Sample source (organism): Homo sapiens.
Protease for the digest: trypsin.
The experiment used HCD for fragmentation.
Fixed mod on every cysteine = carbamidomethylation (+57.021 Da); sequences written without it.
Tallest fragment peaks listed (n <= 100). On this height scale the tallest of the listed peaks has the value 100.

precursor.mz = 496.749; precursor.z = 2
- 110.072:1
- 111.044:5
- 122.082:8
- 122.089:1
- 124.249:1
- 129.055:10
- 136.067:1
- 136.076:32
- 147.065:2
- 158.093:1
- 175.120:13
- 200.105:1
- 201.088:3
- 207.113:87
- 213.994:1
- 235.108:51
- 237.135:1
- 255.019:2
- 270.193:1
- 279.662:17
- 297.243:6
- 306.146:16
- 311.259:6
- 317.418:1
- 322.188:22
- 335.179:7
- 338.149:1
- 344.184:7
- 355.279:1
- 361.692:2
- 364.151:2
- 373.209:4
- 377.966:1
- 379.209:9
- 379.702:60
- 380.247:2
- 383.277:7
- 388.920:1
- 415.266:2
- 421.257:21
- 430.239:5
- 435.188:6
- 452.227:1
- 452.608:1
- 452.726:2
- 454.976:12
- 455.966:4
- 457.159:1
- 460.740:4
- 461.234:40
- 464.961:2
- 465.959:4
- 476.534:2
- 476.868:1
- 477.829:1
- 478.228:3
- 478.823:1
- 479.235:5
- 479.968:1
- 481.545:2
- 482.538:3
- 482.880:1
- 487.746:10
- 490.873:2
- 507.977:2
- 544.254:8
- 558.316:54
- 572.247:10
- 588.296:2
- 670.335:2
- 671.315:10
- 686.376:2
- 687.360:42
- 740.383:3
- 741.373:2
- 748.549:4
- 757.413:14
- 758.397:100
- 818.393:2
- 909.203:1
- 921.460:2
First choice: AYAQ[+0.9840]HVFR [90%]
Mods: deamidation on Q4
Formula: C46H65N13O12
Monoisotopic mass: 991.4876 Da
Intensity explained: 78%
Protein: Recoverin (RCVRN, P35243)
Taxon: Homo sapiens
Precursor neutral mass: 991.483 Da
Identified fragments: 110.072 immonium H | 136.076 immonium Y | 158.093 y1-17 | 175.120 y1 | 201.088 internal-AQ[+0.9840] | 207.113 a2 | 235.108 b2 | 237.135 internal-HV | 279.662 y4^2 | 306.146 b3 | 322.188 y2 | 338.149 internal-AQ[+0.9840]H | 344.184 y5^2 | 364.151 internal-YAQ[+0.9840] | 379.702 y6^2 | 421.257 y3 | 435.188 b4 | 461.234 y7^2 | 487.746 precursor-18^2 | 544.254 a5 | 558.316 y4 | 572.247 b5 | 670.335 y5-17 | 671.315 b6 | 687.360 y5 | 741.373 y6-17 | 758.397 y6 | 818.393 b7 | 921.460 y7